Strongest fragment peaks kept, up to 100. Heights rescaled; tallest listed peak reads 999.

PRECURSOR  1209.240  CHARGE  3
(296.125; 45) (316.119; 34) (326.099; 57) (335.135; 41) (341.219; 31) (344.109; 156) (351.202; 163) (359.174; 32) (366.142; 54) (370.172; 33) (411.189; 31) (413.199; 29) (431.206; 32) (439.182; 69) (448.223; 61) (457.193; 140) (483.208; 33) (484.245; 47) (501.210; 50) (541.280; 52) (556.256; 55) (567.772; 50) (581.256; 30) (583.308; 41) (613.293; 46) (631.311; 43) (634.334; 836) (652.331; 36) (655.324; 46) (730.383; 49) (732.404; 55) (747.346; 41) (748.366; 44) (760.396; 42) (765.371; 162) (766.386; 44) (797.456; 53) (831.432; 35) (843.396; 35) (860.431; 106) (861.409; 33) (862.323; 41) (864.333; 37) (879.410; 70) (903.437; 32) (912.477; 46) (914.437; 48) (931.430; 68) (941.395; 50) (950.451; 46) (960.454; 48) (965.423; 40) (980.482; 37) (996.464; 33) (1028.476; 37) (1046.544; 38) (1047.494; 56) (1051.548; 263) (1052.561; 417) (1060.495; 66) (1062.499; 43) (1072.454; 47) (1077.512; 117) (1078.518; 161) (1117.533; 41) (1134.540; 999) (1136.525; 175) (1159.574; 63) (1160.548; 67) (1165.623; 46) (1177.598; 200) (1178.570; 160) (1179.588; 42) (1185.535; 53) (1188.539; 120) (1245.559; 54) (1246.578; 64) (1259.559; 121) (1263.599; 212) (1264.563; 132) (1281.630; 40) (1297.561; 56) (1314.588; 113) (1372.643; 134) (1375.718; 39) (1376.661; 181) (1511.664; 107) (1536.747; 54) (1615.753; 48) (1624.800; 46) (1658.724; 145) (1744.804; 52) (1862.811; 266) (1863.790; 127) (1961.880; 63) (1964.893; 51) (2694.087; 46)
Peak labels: 351.202: y(3) | 634.334: y(5) | 765.371: y(6) | 879.410: y(7) | 950.451: y(8) | 1134.540: y(10) | 567.772: y(10)++ | 1263.599: y(11) | 1376.661: y(12) | 448.223: b(4) | 860.431: b(8) | 1078.518: b(10) | 1177.598: b(11) | 1117.533: y(10)-NH3 | 1245.559: y(11)-H2O | 1246.578: y(11)-NH3 | 843.396: b(8)-NH3 | 914.437: b(9)-NH3 | 1060.495: b(10)-H2O | 1159.574: b(11)-H2O | 1160.548: b(11)-NH3 | 335.135: internal-GYN | 359.174: internal-NML | 370.172: internal-PSAN | 413.199: internal-PDTV | 431.206: internal-PWF | 501.210: internal-PSANM | 541.280: internal-PISGW | 631.311: internal-PDTVAF
Candidate: IGYNPDTVAFVPISGWN[Deamidated]GDNMLEPSANMPWFKG
ID confidence: tentative
Also possible: IGYNPDTVAFVPISGWNGDNMLEPSANMPWFKG selected as M+1 - doubtful; IGYNPDTVAFVPISGWNGDN[Deamidated]MLEPSANMPWFKG - doubtful

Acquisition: Species of origin: Homo sapiens. Sample details: strain: OVISE; material: cultured cells; genotype: ARID1A mutant with tet-inducible wild-type ARID1A; treatment: doxycycline (ARID1A induction); dose: 1 µg/ml; time: 96 h; medium: RPMI 1640 with 10% fetal calf serum. Fragmentation method: HCD.